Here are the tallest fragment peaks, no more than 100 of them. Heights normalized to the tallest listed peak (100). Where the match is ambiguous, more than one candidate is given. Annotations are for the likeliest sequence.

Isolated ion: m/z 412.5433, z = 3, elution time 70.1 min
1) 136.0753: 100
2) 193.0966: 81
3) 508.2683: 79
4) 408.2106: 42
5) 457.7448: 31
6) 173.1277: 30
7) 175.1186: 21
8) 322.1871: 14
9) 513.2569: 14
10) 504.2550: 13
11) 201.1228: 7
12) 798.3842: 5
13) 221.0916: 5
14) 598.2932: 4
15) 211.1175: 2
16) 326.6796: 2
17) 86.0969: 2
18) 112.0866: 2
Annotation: y1 (175.1186); y5²⁺ (326.6796); y6²⁺ (408.2106); y7²⁺ (457.7448); y8²⁺ (508.2683); b2 (221.0916); y6-NH3 (798.3842); a2 (193.0966); TV-CO internal (173.1277); TV internal (201.1228); imm R-NH3 (112.0866); imm Y (136.0753)
Putative peptide: GYTVYGTYRR 0.99
Elemental formula: C56H82N16O16 | Theoretical neutral mass: 1234.6095 Da | Precursor error: -1.1 ppm | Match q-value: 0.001 | Taxon: Pseudomonas putida | Precursor neutral mass: 1234.608 Da | Stretches of unproven order: G1-Y2, G6-R9

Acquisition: Derived from Pseudomonas putida KT2440. The sample: strain: PaW85 (KT2440 isogenic); material: whole cells; genotype: wild type; medium: M9 glucose + casamino acids; time: mid-log phase. Proteins were subjected to digestion with trypsin. The mass spectrometer was LTQ Orbitrap XL.